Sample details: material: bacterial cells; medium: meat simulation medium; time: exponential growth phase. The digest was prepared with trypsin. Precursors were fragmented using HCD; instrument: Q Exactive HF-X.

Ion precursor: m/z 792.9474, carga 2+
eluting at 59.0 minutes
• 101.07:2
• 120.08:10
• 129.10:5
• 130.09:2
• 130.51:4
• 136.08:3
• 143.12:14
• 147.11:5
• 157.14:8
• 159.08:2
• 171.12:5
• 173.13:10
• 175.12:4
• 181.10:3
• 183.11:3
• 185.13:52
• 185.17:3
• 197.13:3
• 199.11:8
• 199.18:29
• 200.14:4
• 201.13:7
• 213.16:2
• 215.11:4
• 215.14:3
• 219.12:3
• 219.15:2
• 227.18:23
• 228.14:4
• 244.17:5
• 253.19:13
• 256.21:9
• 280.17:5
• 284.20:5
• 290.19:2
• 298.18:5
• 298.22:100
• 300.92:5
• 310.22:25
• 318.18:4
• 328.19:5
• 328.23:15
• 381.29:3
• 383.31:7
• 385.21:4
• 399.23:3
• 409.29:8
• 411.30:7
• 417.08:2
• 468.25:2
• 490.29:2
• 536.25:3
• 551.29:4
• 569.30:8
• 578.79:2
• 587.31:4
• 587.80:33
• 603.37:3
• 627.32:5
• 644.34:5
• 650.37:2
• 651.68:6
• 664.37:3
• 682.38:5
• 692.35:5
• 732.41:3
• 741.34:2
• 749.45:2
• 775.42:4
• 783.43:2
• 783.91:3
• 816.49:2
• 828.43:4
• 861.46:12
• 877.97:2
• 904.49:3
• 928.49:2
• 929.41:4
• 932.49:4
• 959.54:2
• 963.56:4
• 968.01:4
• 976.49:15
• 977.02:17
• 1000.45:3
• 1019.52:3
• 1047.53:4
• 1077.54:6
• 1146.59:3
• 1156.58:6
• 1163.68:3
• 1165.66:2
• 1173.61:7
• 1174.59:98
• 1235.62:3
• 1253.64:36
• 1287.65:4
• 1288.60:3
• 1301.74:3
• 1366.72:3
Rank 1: ALLIPTN(+0.98)EELMIAR (prob. 0.99)
Chemical formula: C70H121N17O22S
Monoisotopic mass: 1583.8593 Da
Mass error: +13.2 ppm
Share of listed intensity explained: 52%
Bond coverage: 10 of 13
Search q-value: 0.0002
What each peak is: a2 = 157.14 | internal PT-28 = 171.12 | y1 = 175.12 | internal PT-18 = 181.10 | b2 = 185.13 | internal PT = 199.11 | internal LL-28 = 199.18 | internal LL = 227.18 | b3 = 298.22 | a4 = 383.31 | b4 = 411.30 | y4 = 490.29 | y10-18^2 = 578.79 | y10^2 = 587.80 | y5 = 603.37 | y11^2 = 644.34 | y6 = 732.41 | y7 = 861.46 | y8 = 976.49 | y9 = 1077.54 | y10-18 = 1156.58 | y10 = 1174.59